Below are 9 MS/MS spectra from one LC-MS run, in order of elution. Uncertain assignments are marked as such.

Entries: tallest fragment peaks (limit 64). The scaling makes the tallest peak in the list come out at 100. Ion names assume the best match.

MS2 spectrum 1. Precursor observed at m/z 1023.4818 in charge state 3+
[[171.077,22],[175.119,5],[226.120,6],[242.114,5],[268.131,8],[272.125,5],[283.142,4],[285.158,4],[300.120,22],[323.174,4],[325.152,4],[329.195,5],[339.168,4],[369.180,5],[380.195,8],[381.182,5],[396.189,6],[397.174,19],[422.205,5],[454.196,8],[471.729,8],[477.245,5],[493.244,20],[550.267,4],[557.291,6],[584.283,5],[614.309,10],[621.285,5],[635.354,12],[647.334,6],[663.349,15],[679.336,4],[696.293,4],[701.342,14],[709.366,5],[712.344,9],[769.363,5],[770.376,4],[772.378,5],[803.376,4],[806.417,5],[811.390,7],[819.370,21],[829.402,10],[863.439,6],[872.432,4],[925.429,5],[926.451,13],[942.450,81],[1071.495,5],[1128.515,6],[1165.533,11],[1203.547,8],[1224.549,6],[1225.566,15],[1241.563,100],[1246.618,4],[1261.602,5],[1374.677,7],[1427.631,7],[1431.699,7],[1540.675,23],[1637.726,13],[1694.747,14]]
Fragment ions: 1241.56 [y(13)]; 942.45 [y(10)]; 1540.68 [y(16)]; 300.12 [int(P[Oxidation]GE)]; 171.08 [int(P[Oxidation]G)]; 819.37 [y(17)^2]; 493.24 [int(P[Oxidation]GPPGA)]; 397.17 [int(PP[Oxidation]GE)]; 663.35 [b(8)]; 701.34 [y(7)]; 1694.75 [y(18)]; 1637.73 [y(17)]; 635.35 [a(8)]; 614.31 [y(6)]; 829.40 [y(9)]; 268.13 [int(P[Oxidation]GP)]; 471.73 [y(10)^2]; 380.20 [int(PGPQ)]; 1203.55 [y(25)^2]; 1427.63 [y(15)]; 811.39 [y(9)-H2O]; 1431.70 [b(16)]; 1374.68 [b(15)]; 1128.52 [y(12)]; 557.29 [y(5)]; 396.19 [int(QGPP[Oxidation])]; 226.12 [int(PQ)]; 621.29 [y(13)^2]; 584.28 [int(PGPQGF)]; 329.20 [y(3)]; 772.38 [y(8)]; 925.43 [y(10)-NH3]; 1071.50 [y(11)]; 242.11 [int(P[Oxidation]GA)]; 175.12 [y(1)]; 477.25 [int(PPGAPG)]; 422.21 [int(P[Oxidation]GPPG)]; 325.15 [int(GPP[Oxidation]G)]; 1246.62 [b(14)]; 283.14 [int(GPQ)]; 323.17 [b(4)-H2O]
Matches:
1) GLP[Oxidation]GPPGAPGPQGFQGPP[Oxidation]GEP[Oxidation]GEP[Oxidation]GASGPMGPR (low)
2) GLPGPP[Oxidation]GAPGPQGFQGPP[Oxidation]GEP[Oxidation]GEP[Oxidation]GASGPMGPR (very low)
The fragments leave the site open.

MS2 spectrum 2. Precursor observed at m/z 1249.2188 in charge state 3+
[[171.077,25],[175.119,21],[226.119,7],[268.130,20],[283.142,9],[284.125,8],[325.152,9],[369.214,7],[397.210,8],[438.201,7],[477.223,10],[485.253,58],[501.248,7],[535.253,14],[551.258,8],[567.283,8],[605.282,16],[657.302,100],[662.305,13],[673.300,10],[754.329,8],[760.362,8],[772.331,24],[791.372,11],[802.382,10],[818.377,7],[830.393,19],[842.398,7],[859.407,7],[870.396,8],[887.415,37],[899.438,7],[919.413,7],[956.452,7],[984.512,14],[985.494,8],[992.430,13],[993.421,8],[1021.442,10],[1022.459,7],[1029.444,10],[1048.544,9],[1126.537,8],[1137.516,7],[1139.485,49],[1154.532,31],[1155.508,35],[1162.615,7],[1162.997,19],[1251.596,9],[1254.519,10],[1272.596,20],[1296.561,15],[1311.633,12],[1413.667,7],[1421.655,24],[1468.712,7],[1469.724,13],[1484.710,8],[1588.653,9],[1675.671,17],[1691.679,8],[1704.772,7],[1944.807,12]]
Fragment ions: 657.30 [y(5)]; 485.25 [y(3)]; 1139.49 [y(9)]; 887.42 [b(10)]; 1154.53 [b(13)]; 171.08 [int(P[Oxidation]G)]; 1421.66 [b(16)]; 772.33 [y(6)]; 175.12 [y(1)]; 268.13 [int(GPP[Oxidation])]; 830.39 [b(9)]; 1163.00 [y(22)^2]; 1675.67 [y(15)]; 605.28 [b(6)]; 1296.56 [y(25)^2]; 535.25 [int(PP[Oxidation]GPP[Oxidation]G)]; 662.31 [b(7)]; 992.43 [y(8)]; 1944.81 [y(18)]; 1254.52 [y(10)]; 1021.44 [y(19)^2]; 477.22 [b(5)]; 283.14 [b(3)]; 1588.65 [y(14)]; 325.15 [int(GPP[Oxidation]G)]; 1251.60 [b(14)]; 1126.54 [a(13)]; 284.13 [int(P[Oxidation]GP[Oxidation])]; 870.40 [b(10)-NH3]; 754.33 [y(6)-H2O]; 438.20 [int(P[Oxidation]GPP[Oxidation]G)]; 1137.52 [b(13)-NH3]; 1704.77 [b(19)]; 226.12 [int(PQ)]
Matches:
1) GPQGHQGPAGPP[Oxidation]GPP[Oxidation]GP[Oxidation]P[Oxidation]GPP[Oxidation]GVSGGGYDFGYDGDFYR (moderate)

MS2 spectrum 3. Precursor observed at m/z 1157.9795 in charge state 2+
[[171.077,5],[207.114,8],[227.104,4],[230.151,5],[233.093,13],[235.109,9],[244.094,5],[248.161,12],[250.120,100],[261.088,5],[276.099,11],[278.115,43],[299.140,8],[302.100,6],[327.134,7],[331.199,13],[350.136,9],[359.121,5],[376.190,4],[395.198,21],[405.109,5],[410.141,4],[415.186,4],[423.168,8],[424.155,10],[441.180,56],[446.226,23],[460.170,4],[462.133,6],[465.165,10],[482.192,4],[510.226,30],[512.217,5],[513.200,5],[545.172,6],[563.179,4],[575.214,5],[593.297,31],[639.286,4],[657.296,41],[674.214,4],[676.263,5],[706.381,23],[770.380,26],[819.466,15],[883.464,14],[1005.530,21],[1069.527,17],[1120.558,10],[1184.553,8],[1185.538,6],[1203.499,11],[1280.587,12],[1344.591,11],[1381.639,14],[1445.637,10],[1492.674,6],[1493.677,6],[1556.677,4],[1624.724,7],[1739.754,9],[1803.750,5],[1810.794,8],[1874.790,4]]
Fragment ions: 250.12 [a(2)]; 441.18 [b(3)]; 278.12 [b(2)]; 657.30 [y(5)]; 593.30 [y(5)-CH4SO]; 510.23 [y(4)]; 770.38 [y(6)]; 706.38 [y(6)-CH4SO]; 446.23 [y(4)-CH4SO]; 395.20 [y(3)]; 1005.53 [y(9)-CH4SO]; 1069.53 [y(9)]; 819.47 [y(7)-CH4SO]; 883.46 [y(7)]; 1381.64 [y(12)-CH4SO]; 331.20 [y(3)-CH4SO]; 1280.59 [y(11)-CH4SO]; 248.16 [y(2)]; 1344.59 [y(11)]; 1445.64 [y(12)]; 424.16 [b(3)-NH3]; 1120.56 [y(10)-CH4SO]; 465.17 [int(YADN[Deamidated])]; 235.11 [int(YA)]; 350.14 [int(YAD)]; 1739.75 [y(15)-CH4SO]; 299.14 [int(YY-CO)]; 1184.55 [y(10)]; 423.17 [b(3)-H2O]; 207.11 [int(YA-CO)]; 1810.79 [y(16)-CH4SO]; 1624.72 [y(14)-CH4SO]; 327.13 [int(YY)]; 302.10 [int(ADN[Deamidated])]; 462.13 [int(C[Carbamidomethyl]DGE)]; 261.09 [b(2)-NH3]; 512.22 [b(4)]; 244.09 [int(N[Deamidated]Q)]; 230.15 [y(2)-H2O]; 513.20 [int(YYAD)]; 359.12 [int(DN[Deamidated]Q)]; 1803.75 [y(15)]; 415.19 [int(DGEL)]; 1556.68 [y(13)-NH3]; 1874.79 [y(16)]; 410.14 [int(FN[Deamidated]M[Oxidation])]; 460.17 [int(DN[Deamidated]QT)]; 376.19 [int(LFN[Deamidated])]; 639.29 [y(5)-H2O]
Matches:
1) NYYADN[Deamidated]QTC[Carbamidomethyl]DGELLFN[Deamidated]M[Oxidation]TK (moderate)
2) NYYADNQ[Deamidated]TC[Carbamidomethyl]DGELLFN[Deamidated]M[Oxidation]TK (very low)
The fragments leave the site open.

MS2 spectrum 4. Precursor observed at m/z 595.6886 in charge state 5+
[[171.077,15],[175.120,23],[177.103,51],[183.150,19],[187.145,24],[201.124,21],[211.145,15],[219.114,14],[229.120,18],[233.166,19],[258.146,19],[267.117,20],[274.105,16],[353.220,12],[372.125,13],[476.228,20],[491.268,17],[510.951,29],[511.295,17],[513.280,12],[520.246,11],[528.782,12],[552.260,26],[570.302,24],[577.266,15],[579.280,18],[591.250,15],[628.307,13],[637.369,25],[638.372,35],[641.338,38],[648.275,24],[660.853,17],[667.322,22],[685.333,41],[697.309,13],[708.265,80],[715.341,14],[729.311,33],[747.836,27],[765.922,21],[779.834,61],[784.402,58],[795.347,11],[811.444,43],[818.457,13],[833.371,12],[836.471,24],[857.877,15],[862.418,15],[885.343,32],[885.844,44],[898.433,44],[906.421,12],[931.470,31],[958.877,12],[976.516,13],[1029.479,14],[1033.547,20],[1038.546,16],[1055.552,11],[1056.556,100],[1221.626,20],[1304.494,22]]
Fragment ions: 779.83 [y(14)^2]; 784.40 [b(7)]; 685.33 [b(6)]; 729.31 [y(13)^2]; 931.47 [b(8)]; 747.84 [y(14)-CH4SO^2]; 175.12 [y(1)]; 667.32 [b(6)-H2O]; 258.15 [int(GVT)]; 274.11 [int(TDG)]; 857.88 [y(16)^2]; 697.31 [y(13)-CH4SO^2]; 906.42 [y(8)-CH4SO]
Matches:
1) HAELSFVFLTDGVTGN[Deamidated]DSLHESAHSM[Oxidation]R (moderate)

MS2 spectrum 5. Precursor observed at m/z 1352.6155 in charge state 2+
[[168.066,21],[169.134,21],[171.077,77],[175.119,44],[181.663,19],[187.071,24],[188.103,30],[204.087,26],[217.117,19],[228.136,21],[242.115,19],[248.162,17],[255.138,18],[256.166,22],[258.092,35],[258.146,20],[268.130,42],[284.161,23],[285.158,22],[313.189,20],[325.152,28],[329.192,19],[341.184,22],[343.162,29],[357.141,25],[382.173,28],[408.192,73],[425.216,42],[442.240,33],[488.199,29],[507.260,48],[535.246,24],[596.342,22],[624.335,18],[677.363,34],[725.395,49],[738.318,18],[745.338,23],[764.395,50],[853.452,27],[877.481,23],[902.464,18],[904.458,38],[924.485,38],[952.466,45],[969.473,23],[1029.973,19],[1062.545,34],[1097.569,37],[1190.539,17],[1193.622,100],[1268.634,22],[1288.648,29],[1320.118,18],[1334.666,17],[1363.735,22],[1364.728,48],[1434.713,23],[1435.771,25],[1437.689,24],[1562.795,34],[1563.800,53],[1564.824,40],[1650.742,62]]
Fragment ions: 408.19 [y(3)]; 764.40 [y(7)]; 507.26 [y(4)]; 677.36 [y(6)]; 1062.55 [y(10)]; 877.48 [y(8)]; 745.34 [b(7)-H2O]; 228.14 [a(3)]; 248.16 [y(2)]
Matches:
1) TGPC[Carbamidomethyl]FTVISN[Deamidated]QM[Oxidation]C[Carbamidomethyl]Q[Deamidated]GQLSGIVC[Carbamidomethyl]TK (very low)
2) TGPC[Carbamidomethyl]FTVISN[Deamidated]Q[Deamidated]M[Oxidation]C[Carbamidomethyl]QGQLSGIVC[Carbamidomethyl]TK (very low)
3) TGPC[Carbamidomethyl]FTVISN[Deamidated]QM[Oxidation]C[Carbamidomethyl]QGQLSGIVC[Carbamidomethyl]TK as its M+1 isotope (very low)
4) TGPC[Carbamidomethyl]FTVISNQ[Deamidated]M[Oxidation]C[Carbamidomethyl]Q[Deamidated]GQLSGIVC[Carbamidomethyl]TK (very low)

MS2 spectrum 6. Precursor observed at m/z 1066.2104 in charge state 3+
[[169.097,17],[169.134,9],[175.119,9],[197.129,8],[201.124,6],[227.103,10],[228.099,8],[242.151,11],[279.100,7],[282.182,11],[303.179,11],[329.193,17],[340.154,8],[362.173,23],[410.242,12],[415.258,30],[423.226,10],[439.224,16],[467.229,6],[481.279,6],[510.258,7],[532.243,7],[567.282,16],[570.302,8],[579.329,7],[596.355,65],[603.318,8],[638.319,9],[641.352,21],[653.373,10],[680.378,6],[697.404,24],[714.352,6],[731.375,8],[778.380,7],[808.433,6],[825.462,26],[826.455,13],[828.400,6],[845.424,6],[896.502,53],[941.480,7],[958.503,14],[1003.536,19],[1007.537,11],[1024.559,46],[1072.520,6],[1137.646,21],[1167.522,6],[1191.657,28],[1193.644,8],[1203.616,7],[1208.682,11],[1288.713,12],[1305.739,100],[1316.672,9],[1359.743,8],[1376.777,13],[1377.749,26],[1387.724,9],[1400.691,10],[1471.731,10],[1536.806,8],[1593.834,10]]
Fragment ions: 1305.74 [y(13)]; 596.36 [y(6)]; 896.50 [y(9)]; 1024.56 [y(10)]; 1191.66 [y(12)-NH3]; 825.46 [y(8)]; 697.40 [y(7)]; 362.17 [b(3)]; 1137.65 [y(11)]; 169.10 [int(AP)]; 329.19 [y(3)]; 958.50 [b(8)]; 1376.78 [y(14)]; 1288.71 [y(13)-NH3]; 410.24 [int(PALQ)]; 1007.54 [y(10)-NH3]; 1208.68 [y(12)]; 242.15 [int(LQ)]; 282.18 [int(PAL)]; 1593.83 [y(16)]; 653.37 [y(13)^2]; 175.12 [y(1)]; 1359.74 [y(14)-NH3]; 731.38 [b(6)]; 603.32 [b(5)]; 1536.81 [y(15)]; 579.33 [y(6)-NH3]; 941.48 [b(8)-NH3]; 481.28 [int(PALQA)]; 828.40 [b(7)-NH3]; 845.42 [b(7)]; 808.43 [y(8)-NH3]; 680.38 [y(7)-NH3]; 714.35 [b(6)-NH3]
Matches:
1) VFDLQQNLGSVN[Deamidated]VSTGC[Carbamidomethyl]APALQAQTPGLGPR (high)

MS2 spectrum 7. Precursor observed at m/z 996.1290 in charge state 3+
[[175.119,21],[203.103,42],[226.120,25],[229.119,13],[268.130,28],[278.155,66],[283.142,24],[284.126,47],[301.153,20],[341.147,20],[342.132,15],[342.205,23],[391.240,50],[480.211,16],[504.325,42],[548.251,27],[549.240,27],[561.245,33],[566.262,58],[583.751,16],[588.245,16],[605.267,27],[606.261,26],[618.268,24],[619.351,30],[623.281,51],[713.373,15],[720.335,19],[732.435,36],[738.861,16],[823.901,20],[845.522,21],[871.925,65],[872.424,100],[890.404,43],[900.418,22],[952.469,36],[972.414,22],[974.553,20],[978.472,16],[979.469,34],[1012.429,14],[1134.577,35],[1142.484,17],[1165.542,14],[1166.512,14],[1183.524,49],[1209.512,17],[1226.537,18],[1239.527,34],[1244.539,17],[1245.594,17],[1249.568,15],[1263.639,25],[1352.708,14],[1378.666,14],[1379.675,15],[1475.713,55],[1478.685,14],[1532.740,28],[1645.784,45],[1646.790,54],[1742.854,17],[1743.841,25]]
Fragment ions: no assignments
Matches: no peptide assigned

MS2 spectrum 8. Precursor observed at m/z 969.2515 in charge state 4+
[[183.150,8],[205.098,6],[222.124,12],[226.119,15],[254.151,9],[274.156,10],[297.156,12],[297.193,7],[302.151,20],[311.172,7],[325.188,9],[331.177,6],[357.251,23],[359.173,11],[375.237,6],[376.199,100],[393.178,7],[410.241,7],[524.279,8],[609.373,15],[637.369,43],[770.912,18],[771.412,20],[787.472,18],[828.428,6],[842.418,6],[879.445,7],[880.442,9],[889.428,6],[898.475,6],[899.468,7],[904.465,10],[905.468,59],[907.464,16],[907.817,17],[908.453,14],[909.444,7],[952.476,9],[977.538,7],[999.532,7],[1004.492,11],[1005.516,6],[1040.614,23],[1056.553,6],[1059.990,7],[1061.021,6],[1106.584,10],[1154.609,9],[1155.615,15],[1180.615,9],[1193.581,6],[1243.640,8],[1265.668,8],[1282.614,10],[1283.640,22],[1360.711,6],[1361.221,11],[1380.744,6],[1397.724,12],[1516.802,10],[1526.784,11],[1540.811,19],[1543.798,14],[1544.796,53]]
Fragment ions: 771.41 [y(13)^2 isotope]; 1540.81 [y(13)]; 770.91 [y(13)^2]; 907.46 [y(24)^3]; 1543.80 [y(28)-NH3^2]; 1361.22 [y(24)^2 isotope]; 1106.58 [y(9)]; 1154.61 [y(20)-H2O^2]; 1243.64 [y(10)]; 977.54 [y(8)]; 828.43 [y(14)^2]; 1005.52 [y(17)^2]; 1360.71 [y(24)^2]; 375.24 [y(3)]
Matches:
1) GVN[Deamidated]VTMPAQPGTPPLSSTQLQIDPSLHEFQLVDLSR (very low)
2) GVNVTMPAQPGTPPLSSTQLQ[Deamidated]IDPSLHEFQLVDLSR (very low)
3) GVNVTMPAQPGTPPLSSTQ[Deamidated]LQIDPSLHEFQLVDLSR (very low)
The fragments leave the site open.

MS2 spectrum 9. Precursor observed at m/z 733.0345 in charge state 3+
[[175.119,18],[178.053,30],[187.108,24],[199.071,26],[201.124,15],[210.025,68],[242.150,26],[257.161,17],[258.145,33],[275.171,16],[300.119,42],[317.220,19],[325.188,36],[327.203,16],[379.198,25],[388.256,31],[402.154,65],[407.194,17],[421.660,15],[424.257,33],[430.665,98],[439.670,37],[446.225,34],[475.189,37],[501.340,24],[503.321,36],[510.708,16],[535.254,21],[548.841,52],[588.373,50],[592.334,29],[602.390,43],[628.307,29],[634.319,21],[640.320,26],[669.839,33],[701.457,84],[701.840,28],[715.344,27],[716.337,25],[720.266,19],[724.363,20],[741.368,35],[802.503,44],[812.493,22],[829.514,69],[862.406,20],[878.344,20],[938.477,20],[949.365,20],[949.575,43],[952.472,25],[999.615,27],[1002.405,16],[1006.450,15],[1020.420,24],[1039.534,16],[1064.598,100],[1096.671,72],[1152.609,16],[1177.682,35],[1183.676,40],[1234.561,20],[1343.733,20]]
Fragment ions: 1064.60 [y(9)]; 701.46 [y(6)]; 588.37 [y(5)]; 802.50 [y(7)]; 949.58 [y(8)]; 1177.68 [y(10)]; 258.15 [y(2)-NH3]; 388.26 [y(3)]; 501.34 [y(4)]; 1020.42 [b(11)]; 949.37 [b(10)]; 878.34 [b(9)]; 720.27 [b(7)]; 257.16 [y(2)-H2O]; 1002.41 [b(11)-H2O]; 275.17 [y(2)]
Matches:
1) QM[Oxidation]GGNTN[Deamidated]TGAALN[Deamidated]FTLSLLQK (low)
2) QM[Oxidation]GGN[Deamidated]TNTGAALN[Deamidated]FTLSLLQK (very low)
3) Q[Deamidated]M[Oxidation]GGNTNTGAALN[Deamidated]FTLSLLQK (very low)
The fragments leave the site open.

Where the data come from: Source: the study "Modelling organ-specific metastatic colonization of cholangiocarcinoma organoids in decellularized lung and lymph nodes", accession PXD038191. The sample under study is from Homo sapiens. Recorded for this sample: material: decellularized lung tissue. The peptides come from proteins digested with trypsin. Data were collected with HCD fragmentation on Orbitrap Fusion Lumos.